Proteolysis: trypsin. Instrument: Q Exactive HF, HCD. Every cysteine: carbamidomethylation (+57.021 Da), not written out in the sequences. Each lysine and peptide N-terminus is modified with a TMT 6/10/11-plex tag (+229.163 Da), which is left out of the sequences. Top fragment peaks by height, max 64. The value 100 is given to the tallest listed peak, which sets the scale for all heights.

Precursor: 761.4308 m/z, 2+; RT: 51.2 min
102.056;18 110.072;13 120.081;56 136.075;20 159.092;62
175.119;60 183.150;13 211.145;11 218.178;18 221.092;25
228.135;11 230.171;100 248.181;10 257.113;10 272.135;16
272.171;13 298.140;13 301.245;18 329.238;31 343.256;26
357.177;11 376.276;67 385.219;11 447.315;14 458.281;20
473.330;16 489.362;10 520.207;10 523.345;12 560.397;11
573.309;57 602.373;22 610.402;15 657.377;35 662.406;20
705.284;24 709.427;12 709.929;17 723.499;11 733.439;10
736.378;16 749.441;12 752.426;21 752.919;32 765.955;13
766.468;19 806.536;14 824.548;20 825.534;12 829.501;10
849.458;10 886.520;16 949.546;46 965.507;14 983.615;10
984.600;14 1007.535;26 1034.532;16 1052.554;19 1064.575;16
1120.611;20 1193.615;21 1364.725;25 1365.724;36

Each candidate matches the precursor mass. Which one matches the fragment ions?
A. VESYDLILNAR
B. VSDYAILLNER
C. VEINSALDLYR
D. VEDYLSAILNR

D
b and y ions matched to peaks: 5 for A, 3 for B, 5 for C and 11 for D.

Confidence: 99%
What each peak is:
- 175.119: y1
- 949.546: y8
- 1064.575: y9
- 1193.615: y10
- 329.238: b1
- 458.281: b2
- 573.309: b3
- 736.378: b4
- 849.458: b5
- 1007.535: b7
- 1120.611: b8
- 272.135: y2-NH3
- 385.219: y3-NH3
- 301.245: a1
- 752.426: precursor-H2O^2
- 752.919: precursor-NH3^2
- 102.056: imm. E
- 136.075: imm. Y
- 230.171: whole tag